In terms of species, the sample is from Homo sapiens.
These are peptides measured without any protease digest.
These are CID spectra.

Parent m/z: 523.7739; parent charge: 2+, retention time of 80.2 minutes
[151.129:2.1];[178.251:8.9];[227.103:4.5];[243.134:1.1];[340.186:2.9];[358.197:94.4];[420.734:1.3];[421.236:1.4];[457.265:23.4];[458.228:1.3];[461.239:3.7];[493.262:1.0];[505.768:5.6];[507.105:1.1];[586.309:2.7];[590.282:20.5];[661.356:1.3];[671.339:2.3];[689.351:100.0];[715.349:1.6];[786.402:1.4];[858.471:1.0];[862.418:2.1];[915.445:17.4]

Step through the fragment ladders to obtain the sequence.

The precursor has m/z 523.7739 and charge 2+, which gives a neutral mass of 1045.533 Da.

The y series is read from the C-terminus and starts from water plus a proton (19.018):
y? 358.197: +339.179 = an unresolved gap
y? 457.265: +99.068 = V
y? 586.309: +129.044 = E
y? 715.349: +129.040 = E
y? 862.418: +147.069 = F
Final y -> MH+: 184.12 = maybe A + L/I; order not shown

b series, reading in from the N-terminus, initial value a proton (1.007):
b? 461.239: +460.232 = an unresolved gap
b? 590.282: +129.043 = E
b? 689.351: +99.069 = V
b? 786.402: +97.051 = P
b? 915.445: +129.043 = E
Taking water and the last b ion from MH+ leaves 113.08 = L/I

Putting the steps together: [gap 184.12]FEEVPEL. This is not a full sequence. Each L may be isoleucine.

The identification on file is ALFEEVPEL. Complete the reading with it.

184.12 = AL (calculated 184.121)
Whole peptide: calculated 1045.533 Da, measured 1045.533.

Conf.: 0.99
Interpreted peaks: y3 358.197 | y4 457.265 | y5 586.309 | y6 715.349 | y7 862.418 | b4 461.239 | b5 590.282 | b6 689.351 | b7 786.402 | b8 915.445 | y2-H2O 243.134 | y3-H2O 340.186 | b6-H2O 671.339 | a6 661.356 | internal PE 227.103